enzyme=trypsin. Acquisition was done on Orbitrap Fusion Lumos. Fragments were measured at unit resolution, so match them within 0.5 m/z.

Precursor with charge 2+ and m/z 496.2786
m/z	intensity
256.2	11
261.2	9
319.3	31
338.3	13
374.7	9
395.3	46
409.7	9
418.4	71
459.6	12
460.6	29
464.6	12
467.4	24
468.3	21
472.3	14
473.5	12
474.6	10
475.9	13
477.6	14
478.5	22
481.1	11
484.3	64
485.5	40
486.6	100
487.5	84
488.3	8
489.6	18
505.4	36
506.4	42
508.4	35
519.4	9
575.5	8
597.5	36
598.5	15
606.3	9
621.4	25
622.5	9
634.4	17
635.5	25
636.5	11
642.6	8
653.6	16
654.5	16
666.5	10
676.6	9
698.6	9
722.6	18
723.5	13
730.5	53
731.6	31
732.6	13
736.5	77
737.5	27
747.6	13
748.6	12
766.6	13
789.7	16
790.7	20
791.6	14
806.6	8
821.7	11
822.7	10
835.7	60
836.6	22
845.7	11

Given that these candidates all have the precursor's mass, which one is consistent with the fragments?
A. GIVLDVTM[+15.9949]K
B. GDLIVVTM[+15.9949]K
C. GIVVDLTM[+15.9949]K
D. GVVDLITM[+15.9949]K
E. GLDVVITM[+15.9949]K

Answer: D, GVVDLITM[+15.9949]K. The number of matched b and y ions is 7 for A, 5 for B, 9 for C, 12 for D and 8 for E.

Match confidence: very high
Peak identities: 256.2 -> b3+ | 395.3 -> y3+ | 418.4 -> y7++ | 484.3 -> b5+ | 508.4 -> y4+ | 597.5 -> b6+ | 598.5 -> b6+ isotope | 621.4 -> y5+ | 622.5 -> y5+ isotope | 736.5 -> y6+ | 737.5 -> y6+ isotope | 835.7 -> y7+ | 836.6 -> y7+ isotope